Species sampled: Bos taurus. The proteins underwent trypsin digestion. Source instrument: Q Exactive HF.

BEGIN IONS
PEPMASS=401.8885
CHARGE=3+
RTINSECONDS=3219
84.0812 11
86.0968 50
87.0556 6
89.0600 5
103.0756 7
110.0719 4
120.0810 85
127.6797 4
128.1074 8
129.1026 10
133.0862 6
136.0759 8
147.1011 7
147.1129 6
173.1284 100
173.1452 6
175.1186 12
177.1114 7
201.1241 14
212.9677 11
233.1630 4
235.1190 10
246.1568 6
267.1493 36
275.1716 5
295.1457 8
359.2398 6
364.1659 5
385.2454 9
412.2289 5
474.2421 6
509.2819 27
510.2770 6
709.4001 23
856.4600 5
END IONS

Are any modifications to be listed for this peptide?
Negative.

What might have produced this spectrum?
SIFFSLPHQK (confidence 99%)

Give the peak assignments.
84.0812 imm(K-NH3), 86.0968 imm(L/I), 110.0719 imm(H), 120.0810 imm(F), 129.1026 y1-H2O, 147.1129 y1, 173.1284 a2, 201.1241 b2, 235.1190 PH internal, 267.1493 FF-CO internal, 275.1716 y2, 295.1457 FF internal, 412.2289 y3, 509.2819 y4, 709.4001 y6, 856.4600 y7

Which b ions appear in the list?
b2.

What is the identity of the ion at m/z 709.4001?
m/z: 709.4001 | Ion: y6 | Description: the last 6 residues (SLPHQK), charge 1+

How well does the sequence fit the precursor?
Calc. m/z 401.8889, error -0.9 ppm.